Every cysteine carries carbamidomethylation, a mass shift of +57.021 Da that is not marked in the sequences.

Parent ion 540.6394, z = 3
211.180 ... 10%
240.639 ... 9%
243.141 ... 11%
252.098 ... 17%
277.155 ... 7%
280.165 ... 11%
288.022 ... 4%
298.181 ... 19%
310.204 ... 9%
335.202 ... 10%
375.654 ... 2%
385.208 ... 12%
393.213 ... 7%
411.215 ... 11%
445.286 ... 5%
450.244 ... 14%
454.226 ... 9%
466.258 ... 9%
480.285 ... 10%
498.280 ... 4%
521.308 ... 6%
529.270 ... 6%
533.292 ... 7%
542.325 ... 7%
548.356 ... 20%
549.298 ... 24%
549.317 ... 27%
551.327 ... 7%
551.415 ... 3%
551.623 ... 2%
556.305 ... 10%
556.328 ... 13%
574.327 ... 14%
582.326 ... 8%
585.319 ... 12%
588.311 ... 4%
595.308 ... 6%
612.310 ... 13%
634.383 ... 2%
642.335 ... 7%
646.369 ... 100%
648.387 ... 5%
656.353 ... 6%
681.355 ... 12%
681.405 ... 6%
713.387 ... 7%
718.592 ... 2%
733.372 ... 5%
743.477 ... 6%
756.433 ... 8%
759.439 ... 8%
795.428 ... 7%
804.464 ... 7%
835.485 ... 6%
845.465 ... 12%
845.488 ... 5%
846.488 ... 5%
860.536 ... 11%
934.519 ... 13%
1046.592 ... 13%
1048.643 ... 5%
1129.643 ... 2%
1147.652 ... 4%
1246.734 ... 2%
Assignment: YLPVTLSSIPVFQR (prob. 0.99)
Modifications: none
Calculated monoisotopic mass: 1618.9083 Da
Mass error: -7.3 ppm
Matched intensity: 34%
Bond coverage: 8 of 13
Protein's organism: Homo sapiens
Observed mass: 1618.896 Da
Peptide ends: one end was not made by the enzyme
Order not fixed by the main ion series: Y1-L2, L6-S7, S8-I9, F12-R14
Peak annotations: y3 450.24 | y4 549.32 | y5 646.37 | y7 846.49 | y9 1046.59 | y10 1147.65 | y11 1246.73 | b2 277.16 | b5 574.33 | y10-H2O 1129.64 | b5-H2O 556.31 | b7-H2O 756.43 | SSIP internal 385.21

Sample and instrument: Derived from Homo sapiens. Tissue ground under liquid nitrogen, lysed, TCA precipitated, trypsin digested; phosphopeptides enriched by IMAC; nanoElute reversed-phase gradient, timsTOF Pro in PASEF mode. Sample conditions: material: esophagogastric junction tissue. Proteins were subjected to digestion with trypsin.